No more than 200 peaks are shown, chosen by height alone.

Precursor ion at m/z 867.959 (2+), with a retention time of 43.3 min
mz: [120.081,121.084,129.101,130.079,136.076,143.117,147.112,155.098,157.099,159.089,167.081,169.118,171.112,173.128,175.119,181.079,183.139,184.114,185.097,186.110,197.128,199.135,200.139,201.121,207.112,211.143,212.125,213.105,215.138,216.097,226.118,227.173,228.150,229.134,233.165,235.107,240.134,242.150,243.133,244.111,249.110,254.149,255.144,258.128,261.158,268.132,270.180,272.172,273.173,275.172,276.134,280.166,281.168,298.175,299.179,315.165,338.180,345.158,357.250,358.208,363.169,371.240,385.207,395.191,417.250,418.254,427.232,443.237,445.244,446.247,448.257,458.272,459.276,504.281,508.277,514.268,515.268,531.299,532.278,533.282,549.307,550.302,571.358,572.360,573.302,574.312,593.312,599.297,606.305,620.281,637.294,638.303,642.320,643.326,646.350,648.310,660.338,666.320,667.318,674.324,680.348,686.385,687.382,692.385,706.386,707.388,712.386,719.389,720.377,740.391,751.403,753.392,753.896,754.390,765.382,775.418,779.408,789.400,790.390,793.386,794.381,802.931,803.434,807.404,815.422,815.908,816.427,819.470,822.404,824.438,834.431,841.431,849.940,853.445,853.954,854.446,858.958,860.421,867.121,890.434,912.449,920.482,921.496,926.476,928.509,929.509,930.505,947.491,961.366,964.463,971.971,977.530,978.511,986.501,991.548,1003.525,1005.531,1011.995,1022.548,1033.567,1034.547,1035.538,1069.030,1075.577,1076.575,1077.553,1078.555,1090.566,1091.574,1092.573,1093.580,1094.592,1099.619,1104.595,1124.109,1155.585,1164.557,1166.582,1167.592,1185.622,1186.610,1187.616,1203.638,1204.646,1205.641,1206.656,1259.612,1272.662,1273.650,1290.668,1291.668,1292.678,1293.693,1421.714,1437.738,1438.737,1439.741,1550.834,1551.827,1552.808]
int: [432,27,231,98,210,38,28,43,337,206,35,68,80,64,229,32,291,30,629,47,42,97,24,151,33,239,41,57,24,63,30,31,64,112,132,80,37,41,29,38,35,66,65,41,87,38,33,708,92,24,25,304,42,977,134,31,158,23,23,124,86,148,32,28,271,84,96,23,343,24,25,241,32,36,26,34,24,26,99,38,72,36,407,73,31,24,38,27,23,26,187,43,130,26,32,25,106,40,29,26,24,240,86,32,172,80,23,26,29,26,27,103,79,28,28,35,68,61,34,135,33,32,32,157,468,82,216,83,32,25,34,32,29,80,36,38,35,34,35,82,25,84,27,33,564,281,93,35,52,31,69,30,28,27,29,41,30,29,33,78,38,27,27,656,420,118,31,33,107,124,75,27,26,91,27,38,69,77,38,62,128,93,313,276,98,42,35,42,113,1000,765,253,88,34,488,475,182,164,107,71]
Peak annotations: y1 +R (175.119) | y2 +P (272.172) | y3 +V (371.240) | y4 +S (458.272) | y5 +L (571.358) | y6 +D (686.385) | y7 +E (815.422) | y8 +I (928.509) | y9 +F (1075.577) | y10 +Q (1203.638) | y11 +S (1290.668) | y12 +F (1437.738) | y13 +L (1550.834) | y14++ +P (824.438) | b3 +SPL (298.175) | b4 +F (445.244) | b5 +S (532.278) | b6 +Q (660.338) | b7 +F (807.404) | b8 +I (920.482) | b10 +ED (1164.557) | y2-NH3 (255.144) | y10-H2O (1185.622) | y10-NH3 (1186.610) | y10-H2O++ (593.312) | y11-H2O (1272.662) | y11-NH3 (1273.650) | b2-H2O (167.081) | b3-H2O (280.166) | b4-H2O (427.232) | b5-H2O (514.268) | b6-H2O (642.320) | b7-H2O (789.400) | a2 (157.099) | a3 (270.180) | a4 (417.250) | a5 (504.281) | a7 (779.408) | parent-H2O++ (858.958) | internal VP (197.128) | internal FS-CO (207.112) | internal PL (211.143) | internal IE-CO (215.138) | internal SQ (216.097) | internal LF-CO (233.165) | internal FS (235.107) | internal IE (243.133) | internal LF (261.158) | internal QF (276.134) | internal FSQ-H2O (345.158) | internal FSQ (363.169) | internal PLFSQ (573.302) | Imm-F (120.081) | Imm-F isotope (121.084) | y2 isotope (273.173) | b3-H2O isotope (281.168) | b3 isotope (299.179) | a4 isotope (418.254) | b4 isotope (446.247) | y4 isotope (459.276) | b5-H2O isotope (515.268) | b5 isotope (533.282) | y5 isotope (572.360) | b6-H2O isotope (643.326) | y6 isotope (687.382) | y7 isotope (816.427) | y8 isotope (929.509) | y8 2nd isotope (930.505) | y9 isotope (1076.575) | y10-NH3 isotope (1187.616) | y10 isotope (1204.646) | y10 2nd isotope (1205.641) | y11 isotope (1291.668) | y11 2nd isotope (1292.678) | y12 isotope (1438.737) | y12 2nd isotope (1439.741) | y13 isotope (1551.827)
Proposed sequence: SPLFSQFIEDLSVPR - 99%
Chemical formula: C80H123N19O24; Calculated monoisotopic mass: 1733.8988 Da; Explained intensity: 66%; Bonds covered: 14 of 14; Measured neutral mass: 1733.903 Da; Order not shown by the fragments: none

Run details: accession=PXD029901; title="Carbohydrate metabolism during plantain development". Species sampled: Musa AAB Group. Recorded for this sample: material: fruit pulp; extract: phenol extraction, ammonium acetate precipitation, tryptic digest. Digestion was done with trypsin. For these measurements the instrument was Q Exactive.